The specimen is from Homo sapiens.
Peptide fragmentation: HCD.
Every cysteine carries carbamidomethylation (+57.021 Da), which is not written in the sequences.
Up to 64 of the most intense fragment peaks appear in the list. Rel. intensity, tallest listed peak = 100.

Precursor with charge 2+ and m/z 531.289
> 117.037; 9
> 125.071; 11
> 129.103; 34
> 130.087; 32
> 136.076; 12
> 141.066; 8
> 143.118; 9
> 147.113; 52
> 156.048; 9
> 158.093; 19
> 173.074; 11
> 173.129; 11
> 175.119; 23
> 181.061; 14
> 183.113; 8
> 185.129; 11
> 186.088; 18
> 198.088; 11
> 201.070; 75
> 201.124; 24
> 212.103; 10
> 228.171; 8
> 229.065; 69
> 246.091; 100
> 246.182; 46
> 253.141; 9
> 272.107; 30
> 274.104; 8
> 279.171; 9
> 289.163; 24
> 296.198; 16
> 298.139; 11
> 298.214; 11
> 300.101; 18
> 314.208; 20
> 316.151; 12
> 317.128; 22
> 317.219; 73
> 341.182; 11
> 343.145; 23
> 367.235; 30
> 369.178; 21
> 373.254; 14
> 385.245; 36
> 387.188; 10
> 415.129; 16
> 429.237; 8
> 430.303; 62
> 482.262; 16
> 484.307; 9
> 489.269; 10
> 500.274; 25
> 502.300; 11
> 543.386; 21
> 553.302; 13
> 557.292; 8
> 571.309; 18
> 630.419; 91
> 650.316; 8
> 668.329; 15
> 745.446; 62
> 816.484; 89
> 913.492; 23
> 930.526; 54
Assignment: MNADSILAVK
Certainty: very high, 99%
Calculated monoisotopic mass: 1060.5587 Da | Share of listed intensity explained: 68% | Bond coverage: 9 of 9 | Measured neutral mass: 1060.563 Da
Annotation: 129.103 y1-H2O, 130.087 y1-NH3, 147.113 y1, 158.093 NA-CO internal, 173.129 SI-CO internal, 183.113 SI-H2O internal, 185.129 LA internal, 186.088 NA internal, 201.124 SI internal, 228.171 y2-H2O, 229.065 b2-NH3, 246.091 b2, 246.182 y2, 274.104 ADS internal, 296.198 SIL-H2O internal, 298.139 DSI-H2O internal, 298.214 ILA internal, 300.101 b3-NH3, 314.208 SIL internal, 316.151 DSI internal, 317.128 b3, 317.219 y3, 385.245 SILA internal, 387.188 ADSI internal, 415.129 b4-NH3, 429.237 DSIL internal, 430.303 y4, 543.386 y5, 630.419 y6, 745.446 y7, 816.484 y8, 913.492 y9-NH3, 930.526 y9